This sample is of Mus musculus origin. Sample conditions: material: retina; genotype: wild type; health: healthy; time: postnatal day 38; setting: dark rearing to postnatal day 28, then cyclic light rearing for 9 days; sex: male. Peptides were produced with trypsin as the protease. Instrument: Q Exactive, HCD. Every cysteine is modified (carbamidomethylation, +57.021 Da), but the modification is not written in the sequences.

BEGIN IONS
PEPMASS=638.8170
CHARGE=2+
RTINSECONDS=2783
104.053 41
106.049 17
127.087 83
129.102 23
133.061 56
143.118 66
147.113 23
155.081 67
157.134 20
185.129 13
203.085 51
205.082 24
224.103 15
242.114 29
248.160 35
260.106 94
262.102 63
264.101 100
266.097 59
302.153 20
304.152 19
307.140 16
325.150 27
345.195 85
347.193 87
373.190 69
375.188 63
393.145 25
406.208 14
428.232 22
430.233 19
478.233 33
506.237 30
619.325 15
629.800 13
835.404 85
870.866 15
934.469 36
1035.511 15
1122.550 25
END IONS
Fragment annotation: 127.087: a2 | 129.102: y1-H2O | 147.113: y1 | 155.081: b2 | 224.103: b3-H2O | 242.114: b3 | 248.160: y2 | 325.150: b4-H2O | 506.237: y4 | 619.325: y5 | 629.800: precursor-H2O²⁺ | 835.404: y7 | 934.469: y8 | 1035.511: y9 | 1122.550: y10
Plausible peptides:
#1 GPSTVTDLEETK 99%
Modifications: none
Molecular formula: C53H89N13O23
Precursor mass error: +0.0 ppm
Share of listed intensity explained: 32%
Bond coverage: 8 of 11
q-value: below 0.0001
Protein's organism: Mus musculus
Order not fixed by the main ion series: G1-P2, T6-D7